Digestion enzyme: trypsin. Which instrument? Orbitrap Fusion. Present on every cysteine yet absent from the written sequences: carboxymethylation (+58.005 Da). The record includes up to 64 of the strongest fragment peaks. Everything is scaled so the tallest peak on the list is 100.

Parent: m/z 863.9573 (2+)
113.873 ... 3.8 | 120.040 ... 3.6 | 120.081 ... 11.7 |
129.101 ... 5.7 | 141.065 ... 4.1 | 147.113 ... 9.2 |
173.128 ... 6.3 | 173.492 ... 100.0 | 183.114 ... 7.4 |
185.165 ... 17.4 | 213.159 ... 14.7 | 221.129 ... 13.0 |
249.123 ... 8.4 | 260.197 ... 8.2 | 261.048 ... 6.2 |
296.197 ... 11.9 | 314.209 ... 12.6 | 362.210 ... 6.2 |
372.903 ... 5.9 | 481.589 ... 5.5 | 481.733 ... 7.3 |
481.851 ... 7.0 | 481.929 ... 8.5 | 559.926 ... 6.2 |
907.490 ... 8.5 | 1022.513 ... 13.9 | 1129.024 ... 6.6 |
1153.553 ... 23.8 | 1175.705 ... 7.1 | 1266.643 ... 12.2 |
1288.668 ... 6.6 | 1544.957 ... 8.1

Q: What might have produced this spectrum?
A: LVTFLMDNYQEILK
ID confidence: 99%

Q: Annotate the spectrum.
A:
120.081,immonium F
129.101,y1-H2O
147.113,y1
185.165,a2
213.159,b2
260.197,y2
296.197,b3-H2O
314.209,b3
362.210,internal TFL
907.490,y7
1022.513,y8
1153.553,y9
1266.643,y10